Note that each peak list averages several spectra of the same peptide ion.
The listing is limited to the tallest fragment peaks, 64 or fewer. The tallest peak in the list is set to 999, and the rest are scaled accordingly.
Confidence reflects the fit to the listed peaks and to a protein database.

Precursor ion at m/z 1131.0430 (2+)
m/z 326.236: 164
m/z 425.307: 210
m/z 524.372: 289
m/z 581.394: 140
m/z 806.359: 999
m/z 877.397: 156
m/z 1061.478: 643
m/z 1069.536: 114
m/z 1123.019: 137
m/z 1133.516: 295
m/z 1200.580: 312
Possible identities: {"LIVVVGGDDSNMPSAPATTEC(cam)K": 0.90}
Molecular formula: C94H157N25O35S2; Monoisotopic mass: 2260.0715 Da; Bond coverage: 8 of 21
Fragment ions:
- 806.359: y7
- 877.397: y8
- 1061.478: y10
- 326.236: b3
- 425.307: b4
- 524.372: b5
- 581.394: b6
- 1069.536: b11
- 1200.580: b12

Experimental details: The sample was sourced from Zea mays. The technique used to fragment the peptides was CID.